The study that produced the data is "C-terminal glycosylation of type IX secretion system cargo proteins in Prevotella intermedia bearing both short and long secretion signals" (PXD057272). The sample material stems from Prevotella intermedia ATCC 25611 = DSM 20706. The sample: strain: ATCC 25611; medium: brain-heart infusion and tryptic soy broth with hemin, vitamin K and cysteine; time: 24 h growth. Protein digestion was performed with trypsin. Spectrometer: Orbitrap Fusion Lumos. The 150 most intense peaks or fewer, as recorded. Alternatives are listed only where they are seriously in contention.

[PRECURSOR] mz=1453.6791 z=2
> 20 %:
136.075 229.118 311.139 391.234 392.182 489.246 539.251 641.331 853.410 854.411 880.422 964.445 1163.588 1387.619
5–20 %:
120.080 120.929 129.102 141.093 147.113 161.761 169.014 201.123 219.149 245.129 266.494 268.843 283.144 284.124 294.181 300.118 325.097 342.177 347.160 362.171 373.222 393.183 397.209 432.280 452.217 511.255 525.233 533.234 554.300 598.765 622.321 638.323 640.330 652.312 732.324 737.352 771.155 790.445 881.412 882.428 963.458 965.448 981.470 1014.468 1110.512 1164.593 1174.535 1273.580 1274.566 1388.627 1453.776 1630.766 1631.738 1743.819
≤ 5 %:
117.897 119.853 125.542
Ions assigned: 120.080 immonium F; 129.102 y1-H2O; 136.075 immonium Y; 147.113 y1; 201.123 a2; 229.118 b2; 245.129 int(PF); 283.144 int(YF-CO); 284.124 int(PGE); 294.181 y2; 300.118 int(PDS); 311.139 int(YF); 342.177 int(VGNA); 373.222 y3-H2O; 391.234 y3; 392.182 b3; 393.183 b3 iso1; 397.209 int(PGEL); 511.255 a4; 539.251 b4; 554.300 y4; 638.323 b5; 641.331 y5; 853.410 y7; 854.411 y7 iso1; 880.422 b8; 963.458 y8-H2O; 964.445 y8-NH3; 965.448 y8-NH3 iso1; 981.470 y8; 1110.512 y9; 1273.580 y10; 1387.619 y11; 1388.627 y11 iso1; 1743.819 y15
Hits:
1) DIYFVGNAPGELGSVNYEQPDSYPFK (very high, 99%)
Modified residues: none
Molecular formula: C134H188N30O43
Precursor error: -0.3 ppm
Intensity explained: 69%
Bond coverage: 16 of 25
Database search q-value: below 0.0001